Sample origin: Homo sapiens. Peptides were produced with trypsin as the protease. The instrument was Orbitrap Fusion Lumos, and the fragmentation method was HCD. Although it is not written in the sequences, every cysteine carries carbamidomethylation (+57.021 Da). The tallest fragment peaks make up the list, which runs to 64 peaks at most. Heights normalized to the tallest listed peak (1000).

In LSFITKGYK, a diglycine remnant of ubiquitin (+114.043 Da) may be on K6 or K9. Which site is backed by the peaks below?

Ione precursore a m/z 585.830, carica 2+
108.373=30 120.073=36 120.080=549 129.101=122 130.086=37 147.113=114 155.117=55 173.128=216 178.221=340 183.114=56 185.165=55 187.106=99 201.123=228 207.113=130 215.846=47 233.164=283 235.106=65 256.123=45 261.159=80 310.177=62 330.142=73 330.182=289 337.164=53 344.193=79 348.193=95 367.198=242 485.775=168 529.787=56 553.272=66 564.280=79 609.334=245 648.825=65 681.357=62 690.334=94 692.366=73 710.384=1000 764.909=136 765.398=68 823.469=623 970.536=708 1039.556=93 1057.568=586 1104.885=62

The modification lies on K6, hence LSFITK(+114.04)GYK. Putting the modification on K6 matches y(1) at 147.113, y(2) at 310.177 and y(3) at 367.198; putting it on K9 does not.

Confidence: 99%
Fragment ions:
ion	m/z
imm F	120.080
y(1)-H2O	129.101
y(1)-NH3	130.086
y(1)	147.113
a(2)	173.128
b(2)-H2O	183.114
b(2)	201.123
SF-CO internal	207.113
FI-CO internal	233.164
SF internal	235.106
FI internal	261.159
y(2)	310.177
b(3)-H2O	330.182
TK(+114.04) internal	344.193
b(3)	348.193
y(3)	367.198
y(7)++	485.775
TK(+114.04)GY internal	564.280
y(4)	609.334
y(5)-H2O	692.366
y(5)	710.384
y(6)	823.469
y(7)	970.536
y(8)-H2O	1039.556
y(8)	1057.568